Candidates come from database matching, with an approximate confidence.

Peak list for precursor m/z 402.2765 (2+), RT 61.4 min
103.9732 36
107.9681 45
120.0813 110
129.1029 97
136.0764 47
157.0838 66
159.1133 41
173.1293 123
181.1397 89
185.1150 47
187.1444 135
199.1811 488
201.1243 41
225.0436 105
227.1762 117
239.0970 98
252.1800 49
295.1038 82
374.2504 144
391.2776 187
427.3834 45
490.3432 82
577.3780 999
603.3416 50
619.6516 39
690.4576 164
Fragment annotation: 173.1293 internal-LS-CO, 181.1397 y1, 199.1811 a2, 201.1243 internal-LS, 227.1762 b2, 374.2504 y3-NH3, 391.2776 y3, 490.3432 y4, 577.3780 y5, 690.4576 y6
Peptide call: LLSVPLR[+6.0201]
Est. probability: 99%
Precursor error: +1.5 ppm; Bond coverage: 5 of 6; Observed mass: 802.538 Da

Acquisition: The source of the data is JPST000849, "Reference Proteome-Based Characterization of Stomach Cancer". Sample source (organism): Homo sapiens. Sample details: strain: MKN-74; material: cells; health: stomach cancer; fraction: fraction 7. Proteolytic enzyme: trypsin. Acquired on Q Exactive with HCD.